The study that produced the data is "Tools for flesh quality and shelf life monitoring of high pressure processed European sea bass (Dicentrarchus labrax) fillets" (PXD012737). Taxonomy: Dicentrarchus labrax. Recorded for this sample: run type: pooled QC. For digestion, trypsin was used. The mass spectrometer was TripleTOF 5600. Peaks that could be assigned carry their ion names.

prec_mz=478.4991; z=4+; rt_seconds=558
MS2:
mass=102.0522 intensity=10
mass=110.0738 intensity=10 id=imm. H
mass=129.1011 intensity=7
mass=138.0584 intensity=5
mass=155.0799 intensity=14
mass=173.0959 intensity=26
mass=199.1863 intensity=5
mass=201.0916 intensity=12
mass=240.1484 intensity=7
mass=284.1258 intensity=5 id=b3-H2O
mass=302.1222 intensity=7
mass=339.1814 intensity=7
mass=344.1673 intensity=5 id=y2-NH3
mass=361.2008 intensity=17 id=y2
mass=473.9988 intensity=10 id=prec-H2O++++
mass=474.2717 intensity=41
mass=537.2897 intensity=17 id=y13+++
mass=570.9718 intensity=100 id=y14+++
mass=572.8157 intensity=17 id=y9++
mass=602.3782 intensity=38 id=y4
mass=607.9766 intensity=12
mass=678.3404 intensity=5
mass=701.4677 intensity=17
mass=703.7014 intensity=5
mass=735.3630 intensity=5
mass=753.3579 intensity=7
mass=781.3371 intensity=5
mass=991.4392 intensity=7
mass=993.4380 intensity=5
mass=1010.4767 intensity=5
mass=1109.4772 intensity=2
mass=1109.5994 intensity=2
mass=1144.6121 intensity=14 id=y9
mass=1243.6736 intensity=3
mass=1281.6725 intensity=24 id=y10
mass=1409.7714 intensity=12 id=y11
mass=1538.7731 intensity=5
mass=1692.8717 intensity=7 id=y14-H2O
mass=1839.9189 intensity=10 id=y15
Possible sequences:
#1 AETAEKHGEEQVKIWR: firm, 99%
Theoretical neutral mass: 1909.9646 Da; Precursor error: +1.4 ppm; Explained intensity: 56%; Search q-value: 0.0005; Protein: Phosphoglycerate mutase (pgam2, A0A8P4GI10); Precursor neutral mass: 1909.967 Da; Order not fixed by the main ion series: A4-E5, G8-V12, K13-I14, W15-R16